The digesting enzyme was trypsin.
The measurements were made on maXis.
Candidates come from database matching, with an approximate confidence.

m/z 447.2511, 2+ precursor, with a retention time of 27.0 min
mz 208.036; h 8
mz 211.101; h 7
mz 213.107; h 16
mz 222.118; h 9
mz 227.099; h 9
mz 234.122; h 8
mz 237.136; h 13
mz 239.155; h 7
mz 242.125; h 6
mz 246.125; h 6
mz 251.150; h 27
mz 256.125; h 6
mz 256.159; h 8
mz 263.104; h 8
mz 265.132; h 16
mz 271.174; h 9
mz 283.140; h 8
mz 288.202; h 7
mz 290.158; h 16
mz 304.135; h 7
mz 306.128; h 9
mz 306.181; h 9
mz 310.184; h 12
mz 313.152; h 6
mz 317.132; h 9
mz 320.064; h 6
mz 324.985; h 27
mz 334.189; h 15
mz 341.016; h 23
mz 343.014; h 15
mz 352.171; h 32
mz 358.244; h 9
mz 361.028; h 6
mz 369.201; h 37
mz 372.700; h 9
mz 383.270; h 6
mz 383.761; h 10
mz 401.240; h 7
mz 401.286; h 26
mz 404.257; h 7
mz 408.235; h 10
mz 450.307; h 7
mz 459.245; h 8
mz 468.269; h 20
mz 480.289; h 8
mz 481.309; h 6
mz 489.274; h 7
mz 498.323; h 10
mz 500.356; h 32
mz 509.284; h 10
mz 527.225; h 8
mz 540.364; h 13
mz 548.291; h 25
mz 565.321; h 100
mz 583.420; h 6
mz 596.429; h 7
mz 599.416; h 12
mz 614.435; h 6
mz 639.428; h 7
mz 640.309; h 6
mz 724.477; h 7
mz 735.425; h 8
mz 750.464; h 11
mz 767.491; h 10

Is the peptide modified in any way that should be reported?
No, nothing to report.

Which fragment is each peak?
m/z 369.20: y3 +HGR
m/z 468.27: y4 +V
m/z 565.32: y5 +P
m/z 735.43: y7 +AV
m/z 352.17: y3-17
m/z 548.29: y5-17
m/z 334.19: internal-PVH

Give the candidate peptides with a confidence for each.
GTAVPVHGR (0.98)

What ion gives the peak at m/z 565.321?
It is y5 at m/z 565.321: the last 5 residues (PVHGR), charge 1+.

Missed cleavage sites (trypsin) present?
Missed cleavages: none.